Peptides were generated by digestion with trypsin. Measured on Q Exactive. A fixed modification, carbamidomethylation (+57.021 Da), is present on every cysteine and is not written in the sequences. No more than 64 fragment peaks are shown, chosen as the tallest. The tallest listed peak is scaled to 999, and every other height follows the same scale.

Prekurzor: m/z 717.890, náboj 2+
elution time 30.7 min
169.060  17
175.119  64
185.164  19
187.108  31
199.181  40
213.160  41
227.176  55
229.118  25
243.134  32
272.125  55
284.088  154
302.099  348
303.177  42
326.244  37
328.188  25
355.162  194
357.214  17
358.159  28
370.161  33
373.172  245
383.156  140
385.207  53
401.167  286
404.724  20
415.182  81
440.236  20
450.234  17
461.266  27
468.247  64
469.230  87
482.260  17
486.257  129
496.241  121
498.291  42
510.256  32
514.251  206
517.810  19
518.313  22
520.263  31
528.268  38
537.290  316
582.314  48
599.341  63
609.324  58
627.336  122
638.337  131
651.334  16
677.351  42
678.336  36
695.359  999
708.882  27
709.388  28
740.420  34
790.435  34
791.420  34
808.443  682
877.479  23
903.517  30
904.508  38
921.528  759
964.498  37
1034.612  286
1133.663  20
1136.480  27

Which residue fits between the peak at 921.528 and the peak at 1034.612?
A residue mass of 113.084, that of leucine or isoleucine (L/I), matches the observed gap of 113.084.

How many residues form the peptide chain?
13 amino acid residues.

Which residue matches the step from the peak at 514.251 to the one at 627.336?
For a gap of 113.085, the match is leucine or isoleucine (L/I), with residue mass 113.084.

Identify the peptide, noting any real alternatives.
- EGDVILLGTPHQR	99%

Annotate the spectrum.
169.060 [b2-H2O+], 175.119 [y1+], 185.164 [internal-VI-CO], 199.181 [internal-IL-CO], 213.160 [internal-VI], 227.176 [internal-IL], 272.125 [internal-GDV], 284.088 [b3-H2O+], 302.099 [b3+], 303.177 [y2+], 326.244 [internal-VIL], 328.188 [internal-DVI], 373.172 [a4+], 383.156 [b4-H2O+], 385.207 [internal-GDVI], 401.167 [b4+], 404.724 [y7++], 440.236 [y3+], 461.266 [y8++], 486.257 [a5+], 496.241 [b5-H2O+], 514.251 [b5+], 517.810 [y9++], 518.313 [y9++ isotope], 520.263 [y4-NH3+], 537.290 [y4+], 599.341 [a6+], 609.324 [b6-H2O+], 627.336 [b6+], 638.337 [y5+], 677.351 [y6-H2O+], 678.336 [y6-NH3+], 695.359 [y6+], 708.882 [p-H2O++], 709.388 [p-H2O++ isotope], 740.420 [b7+], 790.435 [y7-H2O+], 791.420 [y7-NH3+], 808.443 [y7+], 903.517 [y8-H2O+], 904.508 [y8-NH3+], 921.528 [y8+], 1034.612 [y9+]

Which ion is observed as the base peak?
The identity of the m/z 695.359 peak is y6+: the last 6 residues (GTPHQR), charge 1+.

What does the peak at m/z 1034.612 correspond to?
m/z 1034.612 is identified as y9+, representing the last 9 residues (ILLGTPHQR), charge 1+.

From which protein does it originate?
2-hydroxyhepta-2,4-diene-1,7-dioate isomerase (GPY51_03490, A0A6L9JFZ4), residues 168 to 180.